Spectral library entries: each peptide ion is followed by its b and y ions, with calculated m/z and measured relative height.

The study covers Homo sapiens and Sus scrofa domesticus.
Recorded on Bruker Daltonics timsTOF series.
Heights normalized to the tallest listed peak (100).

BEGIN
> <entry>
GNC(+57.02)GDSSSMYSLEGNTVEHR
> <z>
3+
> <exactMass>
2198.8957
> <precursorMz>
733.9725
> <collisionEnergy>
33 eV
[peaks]
• mz=312.178 RelativeIntensity=61 label=y2
• mz=332.102 RelativeIntensity=60 label=b3
• mz=378.193 RelativeIntensity=26 label=y6++
• mz=389.124 RelativeIntensity=43 label=b4
• mz=406.704 RelativeIntensity=45 label=y7++
• mz=441.220 RelativeIntensity=24 label=y3
• mz=471.225 RelativeIntensity=39 label=y8++
• mz=504.151 RelativeIntensity=16 label=b5
• mz=527.767 RelativeIntensity=10 label=y9++
• mz=540.289 RelativeIntensity=29 label=y4
• mz=571.283 RelativeIntensity=32 label=y10++
• mz=641.337 RelativeIntensity=38 label=y5
• mz=652.815 RelativeIntensity=63 label=y11++
• mz=678.215 RelativeIntensity=26 label=b7
• mz=718.335 RelativeIntensity=36 label=y12++
• mz=755.379 RelativeIntensity=27 label=y6
• mz=761.851 RelativeIntensity=28 label=y13++
• mz=765.247 RelativeIntensity=14 label=b8
• mz=805.367 RelativeIntensity=69 label=y14++
• mz=812.401 RelativeIntensity=100 label=y7
• mz=848.883 RelativeIntensity=35 label=y15++
• mz=896.287 RelativeIntensity=19 label=b9
• mz=906.397 RelativeIntensity=23 label=y16++
• mz=934.908 RelativeIntensity=81 label=y17++
• mz=941.444 RelativeIntensity=42 label=y8
• mz=1013.399 RelativeIntensity=23 label=b19++
• mz=1014.923 RelativeIntensity=43 label=y18++
• mz=1054.528 RelativeIntensity=30 label=y9
• mz=1141.560 RelativeIntensity=16 label=y10
• mz=1146.383 RelativeIntensity=4 label=b11
• mz=1259.467 RelativeIntensity=20 label=b12
• mz=1304.623 RelativeIntensity=16 label=y11
• mz=1522.695 RelativeIntensity=11 label=y13
END

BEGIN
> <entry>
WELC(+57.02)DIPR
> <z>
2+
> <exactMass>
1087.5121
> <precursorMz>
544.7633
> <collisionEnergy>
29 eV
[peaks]
• mz=272.172 RelativeIntensity=64 label=y2
• mz=316.129 RelativeIntensity=66 label=b2
• mz=385.256 RelativeIntensity=59 label=y3
• mz=429.213 RelativeIntensity=47 label=b3
• mz=500.283 RelativeIntensity=47 label=y4
• mz=589.244 RelativeIntensity=45 label=b4
• mz=660.313 RelativeIntensity=86 label=y5
• mz=773.397 RelativeIntensity=100 label=y6
• mz=902.440 RelativeIntensity=34 label=y7
• mz=914.408 RelativeIntensity=27 label=b7
END

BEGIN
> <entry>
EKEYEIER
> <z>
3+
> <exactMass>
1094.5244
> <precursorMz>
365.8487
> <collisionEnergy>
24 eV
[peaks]
• mz=304.162 RelativeIntensity=94 label=y2
• mz=387.187 RelativeIntensity=47 label=b3
• mz=417.246 RelativeIntensity=80 label=y3
• mz=546.288 RelativeIntensity=74 label=y4
• mz=550.251 RelativeIntensity=100 label=b4
• mz=679.293 RelativeIntensity=22 label=b5
• mz=709.352 RelativeIntensity=82 label=y5
• mz=838.394 RelativeIntensity=60 label=y6
END

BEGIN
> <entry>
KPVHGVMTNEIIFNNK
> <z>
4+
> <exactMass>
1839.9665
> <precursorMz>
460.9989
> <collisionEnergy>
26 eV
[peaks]
• mz=375.199 RelativeIntensity=100 label=y3
• mz=462.282 RelativeIntensity=61 label=b4
• mz=522.267 RelativeIntensity=82 label=y4
• mz=618.372 RelativeIntensity=88 label=b6
• mz=635.351 RelativeIntensity=75 label=y5
• mz=748.435 RelativeIntensity=50 label=y6
END